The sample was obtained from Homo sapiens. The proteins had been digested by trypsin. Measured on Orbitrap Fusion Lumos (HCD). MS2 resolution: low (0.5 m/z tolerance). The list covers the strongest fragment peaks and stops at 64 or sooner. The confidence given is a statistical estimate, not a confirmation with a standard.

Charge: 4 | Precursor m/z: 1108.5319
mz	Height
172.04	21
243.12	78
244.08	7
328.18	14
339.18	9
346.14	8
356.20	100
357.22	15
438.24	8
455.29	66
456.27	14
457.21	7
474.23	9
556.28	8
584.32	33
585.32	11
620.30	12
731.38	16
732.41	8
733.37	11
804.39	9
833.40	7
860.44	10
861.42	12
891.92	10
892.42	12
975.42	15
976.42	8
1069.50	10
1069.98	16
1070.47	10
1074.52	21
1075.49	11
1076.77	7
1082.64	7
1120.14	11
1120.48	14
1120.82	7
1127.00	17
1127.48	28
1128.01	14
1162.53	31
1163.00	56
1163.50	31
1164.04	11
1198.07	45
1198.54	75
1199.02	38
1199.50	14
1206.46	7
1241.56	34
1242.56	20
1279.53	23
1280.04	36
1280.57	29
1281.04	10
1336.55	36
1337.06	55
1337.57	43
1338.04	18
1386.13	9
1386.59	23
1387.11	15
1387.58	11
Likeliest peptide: [Carbamyl]-QALVEFEDVLGAC[Carbamidomethyl]NAVNYAADNQIYIAGHPAFVNYSTSQK (prob. 90%)
Mods: carbamylation on the N-terminus and carbamidomethylation on C13; Error: +1.6 ppm; Matched intensity: 58%; Bond coverage: 17 of 39; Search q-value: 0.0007; Protein: Heterogeneous nuclear ribonucleoprotein L (HNRNPL, P14866); Protein positions: 139-178; Organism: Homo sapiens; Stretches of unproven order: L10-A15, N22-H29, P30-K40
Peaks accounted for:
m/z 1241.56: y(11)
m/z 1069.50: y(19)²⁺
m/z 1127.00: y(20)²⁺
m/z 1163.00: y(21)²⁺
m/z 1198.54: y(22)²⁺
m/z 1280.04: y(23)²⁺
m/z 1337.06: y(24)²⁺
m/z 1386.59: y(25)²⁺
m/z 1120.14: y(31)³⁺
m/z 172.04: b(1)
m/z 243.12: b(2)
m/z 356.20: b(3)
m/z 455.29: b(4)
m/z 584.32: b(5)
m/z 731.38: b(6)
m/z 860.44: b(7)
m/z 975.42: b(8)
m/z 1074.52: b(9)
m/z 339.18: b(3)-NH3
m/z 438.24: b(4)-NH3
m/z 328.18: a(3)
m/z 556.28: a(5)
m/z 357.22: b(3) isotope
m/z 456.27: b(4) isotope
m/z 585.32: b(5) isotope
m/z 732.41: b(6) isotope
m/z 976.42: b(8) isotope
m/z 1075.49: b(9) isotope
m/z 1242.56: y(11) isotope